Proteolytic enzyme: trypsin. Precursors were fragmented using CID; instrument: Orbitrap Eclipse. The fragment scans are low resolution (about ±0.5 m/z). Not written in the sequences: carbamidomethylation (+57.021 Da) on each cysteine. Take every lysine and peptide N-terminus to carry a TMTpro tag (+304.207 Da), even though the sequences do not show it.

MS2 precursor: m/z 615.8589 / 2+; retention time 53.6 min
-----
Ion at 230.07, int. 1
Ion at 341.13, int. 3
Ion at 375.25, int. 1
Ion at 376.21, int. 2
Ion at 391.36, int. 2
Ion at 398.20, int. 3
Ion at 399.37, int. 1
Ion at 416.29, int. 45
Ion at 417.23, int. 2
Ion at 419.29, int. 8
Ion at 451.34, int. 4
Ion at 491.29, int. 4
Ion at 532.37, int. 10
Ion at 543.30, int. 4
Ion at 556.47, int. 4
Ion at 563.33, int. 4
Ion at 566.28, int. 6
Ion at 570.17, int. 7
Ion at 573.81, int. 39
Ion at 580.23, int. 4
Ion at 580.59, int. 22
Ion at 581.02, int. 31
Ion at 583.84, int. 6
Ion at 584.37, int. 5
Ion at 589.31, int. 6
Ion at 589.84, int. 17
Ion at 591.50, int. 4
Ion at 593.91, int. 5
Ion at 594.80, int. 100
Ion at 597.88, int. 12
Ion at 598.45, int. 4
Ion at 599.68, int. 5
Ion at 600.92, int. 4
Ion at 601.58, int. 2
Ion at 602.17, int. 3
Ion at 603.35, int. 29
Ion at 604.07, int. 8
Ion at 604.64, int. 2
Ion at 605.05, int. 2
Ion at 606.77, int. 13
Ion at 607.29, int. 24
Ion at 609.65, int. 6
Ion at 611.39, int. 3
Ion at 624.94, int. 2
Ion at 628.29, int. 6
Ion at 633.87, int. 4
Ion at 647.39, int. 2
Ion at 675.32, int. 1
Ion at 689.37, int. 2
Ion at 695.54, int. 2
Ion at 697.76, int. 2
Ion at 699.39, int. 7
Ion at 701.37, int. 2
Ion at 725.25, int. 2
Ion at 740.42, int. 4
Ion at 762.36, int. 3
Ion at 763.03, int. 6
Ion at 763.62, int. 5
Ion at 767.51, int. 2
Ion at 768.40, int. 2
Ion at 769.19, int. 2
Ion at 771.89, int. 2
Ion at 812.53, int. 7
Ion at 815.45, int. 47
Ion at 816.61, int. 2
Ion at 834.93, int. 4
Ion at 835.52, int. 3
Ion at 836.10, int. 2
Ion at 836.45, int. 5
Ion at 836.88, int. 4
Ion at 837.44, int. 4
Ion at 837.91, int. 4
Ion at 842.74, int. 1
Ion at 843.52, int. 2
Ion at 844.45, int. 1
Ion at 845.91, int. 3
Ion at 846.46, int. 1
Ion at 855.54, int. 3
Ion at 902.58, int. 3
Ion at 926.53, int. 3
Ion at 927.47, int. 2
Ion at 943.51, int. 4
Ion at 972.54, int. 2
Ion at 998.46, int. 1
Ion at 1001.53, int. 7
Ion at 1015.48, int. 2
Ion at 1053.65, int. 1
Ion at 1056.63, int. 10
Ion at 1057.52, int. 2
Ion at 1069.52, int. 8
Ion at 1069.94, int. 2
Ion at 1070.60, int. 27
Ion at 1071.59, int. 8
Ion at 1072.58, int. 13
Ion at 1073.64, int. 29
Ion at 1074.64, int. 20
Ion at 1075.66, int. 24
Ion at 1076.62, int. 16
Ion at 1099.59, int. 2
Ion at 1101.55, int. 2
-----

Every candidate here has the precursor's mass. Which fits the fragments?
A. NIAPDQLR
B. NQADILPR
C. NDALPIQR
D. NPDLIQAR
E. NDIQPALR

Choice A, NIAPDQLR.

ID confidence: secure, 99%
Annotated peaks: 815.45 [b5]; 416.29 [y3]; 603.35 [b3]; 606.77 [parent-H2O^2]; 532.37 [b2]; 1056.63 [b7]; 419.29 [b1]; 699.39 [y6]; 812.53 [y7]; 628.29 [y5]; 943.51 [b6]; 926.53 [b6-NH3]; 611.39 [y5-NH3]; 391.36 [a1]; 417.23 [y3 iso1]; 816.61 [b5 iso1]; 927.47 [b6-NH3 iso1]; 1057.52 [b7 iso1]